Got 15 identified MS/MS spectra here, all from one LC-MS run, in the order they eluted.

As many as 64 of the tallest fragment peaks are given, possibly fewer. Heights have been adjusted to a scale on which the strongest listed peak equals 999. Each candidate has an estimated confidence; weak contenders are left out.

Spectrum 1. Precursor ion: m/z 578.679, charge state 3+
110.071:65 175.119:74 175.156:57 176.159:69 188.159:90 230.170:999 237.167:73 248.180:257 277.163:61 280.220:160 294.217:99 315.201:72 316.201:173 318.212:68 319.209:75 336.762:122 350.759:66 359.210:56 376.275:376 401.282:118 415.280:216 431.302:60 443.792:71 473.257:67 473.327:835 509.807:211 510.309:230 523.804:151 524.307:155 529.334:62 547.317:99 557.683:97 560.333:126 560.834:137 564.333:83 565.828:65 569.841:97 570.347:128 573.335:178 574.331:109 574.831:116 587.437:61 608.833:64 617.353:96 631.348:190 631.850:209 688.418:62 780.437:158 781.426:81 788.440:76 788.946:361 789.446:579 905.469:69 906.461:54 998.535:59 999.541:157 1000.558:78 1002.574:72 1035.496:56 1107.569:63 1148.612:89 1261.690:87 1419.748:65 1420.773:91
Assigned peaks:
230.170 cleaved tag
237.167 y2^2
294.217 b1^2
350.759 b2^2
376.275 y1
415.280 b3^2
443.792 b4^2
473.327 y2
523.804 b5^2
524.307 b5^2 M+1
570.347 y3-NH3
574.331 b6^2
574.831 b6^2 M+1
631.348 b7^2
631.850 b7^2 M+1
688.418 y4
905.469 y6
1261.690 b7
Peptide matches: {"[TMT6plex]-K[TMT6plex]LEGC[Carbamidomethyl]TNPK[TMT6plex]": "99%"}
Share of listed intensity explained: 43%; Cleavages seen: 8 of 8; Organism: Mus musculus

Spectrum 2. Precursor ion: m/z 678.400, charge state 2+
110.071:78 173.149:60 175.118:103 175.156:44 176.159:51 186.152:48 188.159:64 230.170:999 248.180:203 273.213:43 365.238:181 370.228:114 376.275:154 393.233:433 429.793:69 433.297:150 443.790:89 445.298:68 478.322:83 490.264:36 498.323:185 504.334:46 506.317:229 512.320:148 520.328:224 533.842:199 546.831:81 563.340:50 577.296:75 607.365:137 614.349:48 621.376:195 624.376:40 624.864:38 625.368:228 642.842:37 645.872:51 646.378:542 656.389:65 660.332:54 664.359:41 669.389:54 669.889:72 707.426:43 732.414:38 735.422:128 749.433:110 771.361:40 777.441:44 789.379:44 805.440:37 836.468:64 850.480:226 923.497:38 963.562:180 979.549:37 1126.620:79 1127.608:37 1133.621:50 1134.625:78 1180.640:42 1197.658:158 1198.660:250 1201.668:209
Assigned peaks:
230.170 cleaved tag
365.238 a1
376.275 y1
393.233 b1
433.297 y2
478.322 a2
506.317 b2
520.328 y3
607.365 b3
621.376 y4
669.389 precursor-H2O^2
669.889 precursor-NH3^2
707.426 a4
732.414 y5-NH3
735.422 b4
749.433 y5
836.468 b5
850.480 y6
923.497 b6
963.562 y7
Peptide matches: {"[TMT6plex]-YLTQTSGK[TMT6plex]": "99%"}
Share of listed intensity explained: 48%; Cleavages seen: 7 of 7; Organism: Mus musculus

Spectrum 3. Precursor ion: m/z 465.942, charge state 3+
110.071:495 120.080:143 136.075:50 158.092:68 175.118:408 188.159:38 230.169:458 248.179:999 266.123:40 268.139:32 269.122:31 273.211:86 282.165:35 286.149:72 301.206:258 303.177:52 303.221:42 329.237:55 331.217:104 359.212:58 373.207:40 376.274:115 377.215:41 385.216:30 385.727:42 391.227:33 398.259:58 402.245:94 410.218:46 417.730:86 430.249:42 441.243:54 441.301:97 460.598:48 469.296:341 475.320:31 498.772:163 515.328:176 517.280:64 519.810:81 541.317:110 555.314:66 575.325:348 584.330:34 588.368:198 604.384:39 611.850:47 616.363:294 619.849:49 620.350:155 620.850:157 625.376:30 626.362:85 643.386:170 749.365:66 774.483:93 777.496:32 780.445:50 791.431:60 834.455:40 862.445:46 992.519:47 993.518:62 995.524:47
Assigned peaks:
110.071 immonium H
120.080 immonium F
158.092 y1-NH3
175.118 y1
230.169 cleaved tag
266.123 int. HQ
273.211 a1
286.149 y2-NH3
301.206 b1
303.177 y2
377.215 b5^2
385.216 y3-NH3
398.259 b2
402.245 y3
441.243 b6^2
441.301 a3
469.296 b3
515.328 y4
588.368 a4
616.363 b4
626.362 y5-NH3
643.386 y5
780.445 y6
Peptide matches: {"[TMT6plex]-APAFHQLVQR": "99%"}
Share of listed intensity explained: 50%; Cleavages seen: 9 of 9

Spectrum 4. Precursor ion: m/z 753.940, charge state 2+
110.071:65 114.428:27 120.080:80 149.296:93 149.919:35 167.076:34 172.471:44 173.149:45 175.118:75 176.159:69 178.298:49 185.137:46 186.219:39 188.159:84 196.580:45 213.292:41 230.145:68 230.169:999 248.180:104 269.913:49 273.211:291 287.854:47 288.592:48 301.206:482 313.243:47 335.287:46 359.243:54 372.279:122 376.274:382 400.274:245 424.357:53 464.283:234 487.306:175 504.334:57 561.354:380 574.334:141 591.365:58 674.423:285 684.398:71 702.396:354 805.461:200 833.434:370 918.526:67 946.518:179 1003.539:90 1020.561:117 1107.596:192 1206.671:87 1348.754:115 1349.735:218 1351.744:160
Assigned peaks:
230.169 cleaved tag
273.211 a1
301.206 b1
372.279 a2
376.274 y1
400.274 b2
487.306 b3
504.334 y2
561.354 y3
574.334 b4
702.396 b5
833.434 b6
918.526 a7
946.518 b7
1003.539 b8
1020.561 y7
1107.596 y8
1206.671 y9
Peptide matches: {"[TMT6plex]-AVSSQMIGQK[TMT6plex]": "99%"}
Share of listed intensity explained: 63%; Cleavages seen: 9 of 9; Organism: Mus musculus

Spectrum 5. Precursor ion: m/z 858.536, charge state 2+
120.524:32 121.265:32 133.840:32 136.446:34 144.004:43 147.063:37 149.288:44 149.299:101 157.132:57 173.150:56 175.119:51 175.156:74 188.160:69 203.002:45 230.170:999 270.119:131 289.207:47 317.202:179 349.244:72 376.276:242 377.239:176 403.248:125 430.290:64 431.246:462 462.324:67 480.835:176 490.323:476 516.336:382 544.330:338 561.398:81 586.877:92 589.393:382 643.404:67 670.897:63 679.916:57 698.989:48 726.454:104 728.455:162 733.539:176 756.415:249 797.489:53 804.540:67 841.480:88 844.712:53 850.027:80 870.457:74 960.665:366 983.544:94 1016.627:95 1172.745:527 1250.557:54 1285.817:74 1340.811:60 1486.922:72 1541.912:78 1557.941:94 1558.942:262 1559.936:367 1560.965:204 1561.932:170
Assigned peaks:
230.170 cleaved tag
289.207 a1
317.202 b1
376.276 y1
403.248 a2
431.246 b2
480.835 y4^2
516.336 a3
544.330 b3
586.877 y6^2
670.897 b8^2
733.539 y2
756.415 b5
850.027 precursor-NH3^2
870.457 b6
960.665 y4
983.544 b7
1172.745 y6
1285.817 y7
1340.811 b8
Peptide matches: {"[TMT6plex]-SNLPDNLK[TMT6plex]K[TMT6plex]": "99%"}
Share of listed intensity explained: 53%; Cleavages seen: 7 of 8

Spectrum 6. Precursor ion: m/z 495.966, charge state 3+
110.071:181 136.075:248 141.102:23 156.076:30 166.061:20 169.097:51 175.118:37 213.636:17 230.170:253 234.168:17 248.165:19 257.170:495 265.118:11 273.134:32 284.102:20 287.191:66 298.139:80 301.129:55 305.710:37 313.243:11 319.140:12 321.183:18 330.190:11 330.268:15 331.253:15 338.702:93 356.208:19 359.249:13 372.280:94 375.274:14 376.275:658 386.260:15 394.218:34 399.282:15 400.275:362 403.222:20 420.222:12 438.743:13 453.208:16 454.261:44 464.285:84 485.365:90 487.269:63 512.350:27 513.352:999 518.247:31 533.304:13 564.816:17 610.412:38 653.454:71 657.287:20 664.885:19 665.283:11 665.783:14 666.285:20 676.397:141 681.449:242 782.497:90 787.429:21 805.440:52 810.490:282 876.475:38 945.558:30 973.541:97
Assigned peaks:
110.071 immonium H
136.075 immonium Y
141.102 int. PA-CO
169.097 int. PA
230.170 cleaved tag
257.170 y2^2
273.134 int. YH-CO
287.191 b1
298.139 int. PAE
301.129 int. YH
330.190 y3-NH3^2
338.702 y3^2
359.249 y1-NH3
372.280 a2
376.275 y1
394.218 y4-H2O^2
400.275 b2
403.222 y4^2
438.743 y5^2
485.365 a3
487.269 y6^2
610.412 b4
653.454 a5
676.397 y3
681.449 b5
782.497 a6
787.429 y4-H2O
805.440 y4
810.490 b6
876.475 y5
Peptide matches: {"[TMT6plex]-GLLPAEYHK[TMT6plex]": "99%"}
Share of listed intensity explained: 69%; Cleavages seen: 8 of 8; Organism: Mus musculus

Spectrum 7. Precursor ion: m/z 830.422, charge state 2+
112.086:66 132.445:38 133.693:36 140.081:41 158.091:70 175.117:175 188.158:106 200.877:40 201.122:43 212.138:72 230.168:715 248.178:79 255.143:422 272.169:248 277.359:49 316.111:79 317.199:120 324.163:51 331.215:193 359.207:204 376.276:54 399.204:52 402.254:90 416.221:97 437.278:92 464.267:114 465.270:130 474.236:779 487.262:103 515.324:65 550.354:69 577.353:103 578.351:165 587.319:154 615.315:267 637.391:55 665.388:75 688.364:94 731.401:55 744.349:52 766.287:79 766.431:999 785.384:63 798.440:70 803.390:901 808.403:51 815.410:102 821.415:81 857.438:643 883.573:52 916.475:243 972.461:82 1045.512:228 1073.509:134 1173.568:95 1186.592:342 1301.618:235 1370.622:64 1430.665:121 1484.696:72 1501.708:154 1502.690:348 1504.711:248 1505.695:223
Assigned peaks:
112.086 immonium R-NH3
158.091 y1-NH3
175.117 y1
230.168 cleaved tag
255.143 y2-NH3
272.169 y2
331.215 a1
359.207 b1
416.221 y4
474.236 b2
487.262 y5
587.319 b3
615.315 y6
688.364 b4
744.349 y7
785.384 b5-H2O
803.390 b5
821.415 precursor-H2O^2
857.438 y8
916.475 b6
972.461 y9
1045.512 b7
1073.509 y10
1173.568 b8
1186.592 y11
1301.618 b10
Peptide matches: {"[TMT6plex]-EDLTDLEQAGSPR": "99%"}
Share of listed intensity explained: 60%; Cleavages seen: 12 of 12; Organism: Mus musculus

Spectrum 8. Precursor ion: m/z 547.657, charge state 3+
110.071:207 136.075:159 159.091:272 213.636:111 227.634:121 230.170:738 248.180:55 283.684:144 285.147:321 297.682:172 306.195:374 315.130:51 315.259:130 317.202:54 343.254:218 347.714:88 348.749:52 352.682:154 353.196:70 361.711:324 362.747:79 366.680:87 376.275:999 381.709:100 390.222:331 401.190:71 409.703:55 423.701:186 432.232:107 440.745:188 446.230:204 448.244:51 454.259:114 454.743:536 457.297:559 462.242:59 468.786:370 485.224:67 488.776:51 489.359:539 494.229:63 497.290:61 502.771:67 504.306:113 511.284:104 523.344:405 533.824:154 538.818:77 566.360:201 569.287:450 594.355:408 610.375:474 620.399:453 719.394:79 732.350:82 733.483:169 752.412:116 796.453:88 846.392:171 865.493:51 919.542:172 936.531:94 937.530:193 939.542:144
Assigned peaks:
110.071 immonium H
230.170 cleaved tag
297.682 b3^2
315.130 int. QGE
315.259 a1
343.254 b1
353.196 b4-NH3^2
361.711 b4^2
376.275 y1
381.709 b5-NH3^2
390.222 b5^2
446.230 b6-NH3^2
454.743 b6^2
457.297 b2
489.359 y2
502.771 b7-NH3^2
511.284 b7^2
566.360 a3
594.355 b3
620.399 y3
733.483 y4
919.542 y6
Peptide matches: {"[TMT6plex]-LNHQGELMLK[TMT6plex]": "99%"}
Share of listed intensity explained: 52%; Cleavages seen: 9 of 9
Probable co-eluting peptide: [TMT6plex]-SHDYNWSFK[TMT6plex], 3+, precursor 547.95. Ions: b2 454.259, y2 523.344, b3 569.287, y3 610.375, b4 732.350, y4 796.453, b5 846.392

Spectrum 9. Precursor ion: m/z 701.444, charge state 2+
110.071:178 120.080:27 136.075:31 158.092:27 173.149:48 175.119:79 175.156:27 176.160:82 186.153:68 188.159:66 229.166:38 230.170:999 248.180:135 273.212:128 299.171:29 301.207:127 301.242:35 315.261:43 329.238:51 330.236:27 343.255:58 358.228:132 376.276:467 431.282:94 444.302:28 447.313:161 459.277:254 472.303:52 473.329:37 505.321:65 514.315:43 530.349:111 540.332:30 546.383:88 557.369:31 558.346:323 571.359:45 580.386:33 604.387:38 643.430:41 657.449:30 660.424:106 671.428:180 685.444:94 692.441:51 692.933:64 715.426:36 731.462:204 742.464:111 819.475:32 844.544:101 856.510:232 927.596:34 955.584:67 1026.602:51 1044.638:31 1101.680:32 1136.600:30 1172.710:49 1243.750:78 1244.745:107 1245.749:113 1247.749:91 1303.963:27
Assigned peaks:
230.170 cleaved tag
273.212 a1
299.171 int. IAN
301.207 b1
330.236 a2
358.228 b2
376.276 y1
431.282 a3
447.313 y2
459.277 b3
514.315 y8-NH3^2
530.349 a4
540.332 b4-H2O
546.383 y3
558.346 b4
643.430 a5
660.424 y4
671.428 b5
692.441 precursor-H2O^2
692.933 precursor-NH3^2
731.462 y5
742.464 b6
844.544 y6
856.510 b7
955.584 b8
1101.680 y9
Peptide matches: {"[TMT6plex]-AGTVIANVAK[TMT6plex]": "99%"}
Share of listed intensity explained: 66%; Cleavages seen: 9 of 9

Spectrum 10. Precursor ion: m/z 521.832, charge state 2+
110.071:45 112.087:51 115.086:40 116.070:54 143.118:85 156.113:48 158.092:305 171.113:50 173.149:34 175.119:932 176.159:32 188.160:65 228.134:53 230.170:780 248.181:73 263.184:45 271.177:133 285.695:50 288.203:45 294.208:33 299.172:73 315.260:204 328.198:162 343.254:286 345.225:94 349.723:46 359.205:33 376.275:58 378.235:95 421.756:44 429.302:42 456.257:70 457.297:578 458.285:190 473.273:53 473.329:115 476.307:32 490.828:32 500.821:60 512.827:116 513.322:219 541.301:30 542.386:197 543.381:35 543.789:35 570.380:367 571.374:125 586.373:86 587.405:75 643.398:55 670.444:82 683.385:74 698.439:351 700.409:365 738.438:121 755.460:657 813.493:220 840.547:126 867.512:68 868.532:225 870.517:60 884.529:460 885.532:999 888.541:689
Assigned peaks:
112.087 immonium R-NH3
143.118 int. GL-CO
158.092 y1-NH3
171.113 int. GL
175.119 y1
228.134 int. NL
230.170 cleaved tag
271.177 y2-NH3
288.203 y2
299.172 int. LQG
315.260 a1
328.198 y3-NH3
343.254 b1
345.225 y3
429.302 a2
456.257 y4-NH3
457.297 b2
512.827 precursor-H2O^2
513.322 precursor-NH3^2
542.386 a3
570.380 b3
670.444 a4
683.385 y6-NH3
698.439 b4
700.409 y6
738.438 b5-NH3
755.460 b5
Peptide matches: {"[TMT6plex]-LNLQGLR": "98%"}
Share of listed intensity explained: 59%; Cleavages seen: 6 of 6; Organism: Mus musculus

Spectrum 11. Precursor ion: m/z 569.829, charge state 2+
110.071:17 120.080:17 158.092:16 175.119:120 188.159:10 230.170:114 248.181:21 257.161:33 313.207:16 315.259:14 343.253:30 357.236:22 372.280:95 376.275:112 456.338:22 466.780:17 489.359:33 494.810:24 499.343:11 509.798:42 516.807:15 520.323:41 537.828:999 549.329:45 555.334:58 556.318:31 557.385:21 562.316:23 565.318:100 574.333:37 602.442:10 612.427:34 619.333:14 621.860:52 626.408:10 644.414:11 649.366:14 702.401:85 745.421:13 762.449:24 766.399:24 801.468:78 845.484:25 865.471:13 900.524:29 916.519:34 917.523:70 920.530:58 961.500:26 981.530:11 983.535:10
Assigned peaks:
120.080 immonium F
158.092 y1-NH3
175.119 y1
230.170 cleaved tag
257.161 y2-NH3
520.323 y4
537.828 precursor-CH4SO^2
555.334 b3-CH4SO
619.333 b3
649.366 y5
702.401 b4-CH4SO
745.421 y6-NH3
762.449 y6
766.399 b4
801.468 b5-CH4SO
865.471 b5
Peptide matches: {"[TMT6plex]-M[Oxidation]IEFVVR": "90%"}
Share of listed intensity explained: 59%; Cleavages seen: 6 of 6

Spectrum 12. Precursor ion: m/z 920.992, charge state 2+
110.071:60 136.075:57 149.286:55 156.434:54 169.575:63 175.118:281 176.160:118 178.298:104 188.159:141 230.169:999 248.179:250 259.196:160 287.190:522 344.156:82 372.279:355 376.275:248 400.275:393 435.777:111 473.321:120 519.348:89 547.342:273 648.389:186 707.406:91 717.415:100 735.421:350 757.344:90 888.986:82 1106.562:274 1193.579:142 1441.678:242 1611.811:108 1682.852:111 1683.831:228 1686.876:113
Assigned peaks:
136.075 immonium Y
175.118 y1
230.169 cleaved tag
259.196 a1
287.190 b1
344.156 int. SQQ
372.279 a2
400.275 b2
519.348 a3
547.342 b3
648.389 b4
717.415 b5-H2O
735.421 b5
1106.562 y9
1193.579 y10
Peptide matches: {"[TMT6plex]-GIFTSPTNSQQLYR": "90%"}
Share of listed intensity explained: 64%; Cleavages seen: 6 of 13

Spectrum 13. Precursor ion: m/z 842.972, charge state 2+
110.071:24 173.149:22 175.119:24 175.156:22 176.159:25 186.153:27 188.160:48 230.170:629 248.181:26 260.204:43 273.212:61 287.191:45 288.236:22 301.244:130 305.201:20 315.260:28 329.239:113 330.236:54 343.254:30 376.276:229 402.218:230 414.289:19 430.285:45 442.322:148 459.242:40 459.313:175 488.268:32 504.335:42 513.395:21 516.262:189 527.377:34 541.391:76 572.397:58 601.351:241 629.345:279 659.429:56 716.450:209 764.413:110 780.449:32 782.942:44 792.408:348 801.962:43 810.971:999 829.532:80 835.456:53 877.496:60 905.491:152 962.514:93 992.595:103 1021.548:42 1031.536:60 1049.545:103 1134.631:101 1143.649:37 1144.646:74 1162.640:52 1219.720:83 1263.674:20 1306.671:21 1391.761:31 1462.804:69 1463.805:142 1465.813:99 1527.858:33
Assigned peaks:
230.170 cleaved tag
287.191 b1
376.276 y1
402.218 b2
459.242 b3
459.313 y2-CH4SO
488.268 a4
516.262 b4
572.397 y3-CH4SO
601.351 a5
629.345 b5
659.429 y4-CH4SO
716.450 y5-CH4SO
764.413 a6
780.449 y5
792.408 b6
810.971 precursor-CH4SO^2
829.532 y6-CH4SO
877.496 a7
905.491 b7
962.514 b8
992.595 y7-CH4SO
1021.548 a9
1031.536 b9-H2O
1049.545 b9
1134.631 a10
1162.640 b10
1219.720 y10-CH4SO
Peptide matches: {"[TMT6plex]-GDGGIYIGSIM[Oxidation]K[TMT6plex]": "99%"}
Share of listed intensity explained: 73%; Cleavages seen: 11 of 11

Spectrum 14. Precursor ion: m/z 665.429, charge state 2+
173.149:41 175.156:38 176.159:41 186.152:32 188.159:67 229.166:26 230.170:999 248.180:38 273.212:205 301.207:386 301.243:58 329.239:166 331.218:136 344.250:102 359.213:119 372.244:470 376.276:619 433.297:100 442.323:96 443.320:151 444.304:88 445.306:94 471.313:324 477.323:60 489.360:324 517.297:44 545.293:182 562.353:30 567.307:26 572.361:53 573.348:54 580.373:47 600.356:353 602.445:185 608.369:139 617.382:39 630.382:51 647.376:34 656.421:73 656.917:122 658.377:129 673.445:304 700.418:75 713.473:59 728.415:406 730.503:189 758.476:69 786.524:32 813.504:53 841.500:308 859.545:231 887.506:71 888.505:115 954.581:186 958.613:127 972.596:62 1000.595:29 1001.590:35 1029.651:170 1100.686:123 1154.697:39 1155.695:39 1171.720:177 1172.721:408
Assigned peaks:
230.170 cleaved tag
273.212 a1
301.207 b1
344.250 a2
372.244 b2
376.276 y1
443.320 a3
471.313 b3
489.360 y2
572.361 a4
600.356 b4
602.445 y3
656.421 precursor-H2O^2
656.917 precursor-NH3^2
700.418 a5
713.473 y4-NH3
728.415 b5
730.503 y4
813.504 a6
841.500 b6
859.545 y5
954.581 b7
958.613 y6
1029.651 y7
Peptide matches: {"[TMT6plex]-AAVEQLLK[TMT6plex]": "99%"}
Share of listed intensity explained: 64%; Cleavages seen: 7 of 7; Organism: Mus musculus

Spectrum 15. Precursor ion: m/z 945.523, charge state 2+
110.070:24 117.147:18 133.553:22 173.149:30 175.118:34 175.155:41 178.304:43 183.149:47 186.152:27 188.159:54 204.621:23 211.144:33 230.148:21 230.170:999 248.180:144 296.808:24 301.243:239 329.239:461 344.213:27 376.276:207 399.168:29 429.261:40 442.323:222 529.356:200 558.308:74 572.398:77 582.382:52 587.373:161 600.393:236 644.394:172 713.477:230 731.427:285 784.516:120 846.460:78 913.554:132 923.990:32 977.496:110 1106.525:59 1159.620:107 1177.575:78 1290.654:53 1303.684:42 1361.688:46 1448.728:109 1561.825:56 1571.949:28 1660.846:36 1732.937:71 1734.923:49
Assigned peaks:
230.170 cleaved tag
301.243 a1
329.239 b1
376.276 y1
442.323 b2
529.356 b3
572.398 a4
582.382 b4-H2O
587.373 y3
600.393 b4
644.394 y4
713.477 b5
731.427 y5
784.516 b6
846.460 y6
913.554 b7
977.496 y7
1106.525 y8
1159.620 b9
1177.575 y9
1290.654 y10
1303.684 b11
1361.688 y11
1448.728 y12
1561.825 y13
Peptide matches: {"[TMT6plex]-VISALAEMDSGPNK[TMT6plex]": "99%"}
Share of listed intensity explained: 82%; Cleavages seen: 12 of 13

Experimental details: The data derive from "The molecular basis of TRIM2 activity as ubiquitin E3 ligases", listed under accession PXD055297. Organisms in this study: Homo sapiens and Mus musculus. Experimental condition: method: TMT isobaric labelling, high pH reversed-phase fractionation, nanoLC-MS/MS DDA; fraction: fraction 3. The protein sample was treated with trypsin for digestion. Precursors were fragmented using HCD.